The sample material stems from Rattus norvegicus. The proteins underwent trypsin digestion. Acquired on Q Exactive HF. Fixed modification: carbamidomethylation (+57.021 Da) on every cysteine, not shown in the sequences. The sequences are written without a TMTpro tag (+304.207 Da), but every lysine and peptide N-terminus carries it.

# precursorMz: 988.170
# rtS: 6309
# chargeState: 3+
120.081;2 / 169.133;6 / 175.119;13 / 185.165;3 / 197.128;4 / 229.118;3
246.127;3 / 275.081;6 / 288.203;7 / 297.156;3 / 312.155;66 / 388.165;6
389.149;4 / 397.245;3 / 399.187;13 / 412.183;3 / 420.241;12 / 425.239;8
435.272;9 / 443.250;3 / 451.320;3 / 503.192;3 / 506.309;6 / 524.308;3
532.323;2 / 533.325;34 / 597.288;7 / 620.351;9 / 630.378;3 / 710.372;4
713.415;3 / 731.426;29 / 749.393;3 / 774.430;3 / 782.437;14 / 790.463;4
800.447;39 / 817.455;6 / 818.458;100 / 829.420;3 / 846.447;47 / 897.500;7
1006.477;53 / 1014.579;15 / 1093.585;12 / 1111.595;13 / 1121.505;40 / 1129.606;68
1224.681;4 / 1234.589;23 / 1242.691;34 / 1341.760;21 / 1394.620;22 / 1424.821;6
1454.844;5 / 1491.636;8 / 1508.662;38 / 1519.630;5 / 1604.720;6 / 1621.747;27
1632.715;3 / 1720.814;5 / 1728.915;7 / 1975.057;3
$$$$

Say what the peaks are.
ion	m/z
immonium F	120.081
internal-PV-CO	169.133
y1	175.119
internal-PV	197.128
internal-DL	229.118
internal-NC	275.081
y2	288.203
internal-PVD	312.155
internal-INC	388.165
internal-CLD	389.149
internal-SPVD	399.187
internal-PENA	412.183
b1	420.241
internal-PVDL	425.239
y3	435.272
internal-NCLD	503.192
y4	506.309
internal-PVDLV	524.308
b2	533.325
internal-PTSPVD	597.288
y5	620.351
b3	630.378
b4-H2O	713.415
b4	731.426
y6	749.393
a5	790.463
b5-H2O	800.447
b5	818.458
y7-NH3	829.420
y7	846.447
b6-H2O	897.500
y8	1006.477
b7	1014.579
b8-H2O	1111.595
y9	1121.505
b8	1129.606
b9-H2O	1224.681
y10	1234.589
b9	1242.691
b10	1341.760
y11	1394.620
b11	1454.844
y12-NH3	1491.636
y12	1508.662
y13-NH3	1604.720
y13	1621.747
y14	1720.814
b13	1728.915

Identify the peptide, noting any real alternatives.
DLPTSPVDLVINCLDCPENAFLR
Reliability: secure
Not ruled out: -

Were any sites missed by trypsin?
No missed cleavages.

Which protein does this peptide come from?
Enhancer of mRNA-decapping protein 3 (Edc3, F1M7Z1), residues 398 to 420; it is shared, with other genes numbering 1.

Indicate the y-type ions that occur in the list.
y1, y2, y3, y4, y5, y6, y7, y8, y9, y10, y11, y12, y13 and y14.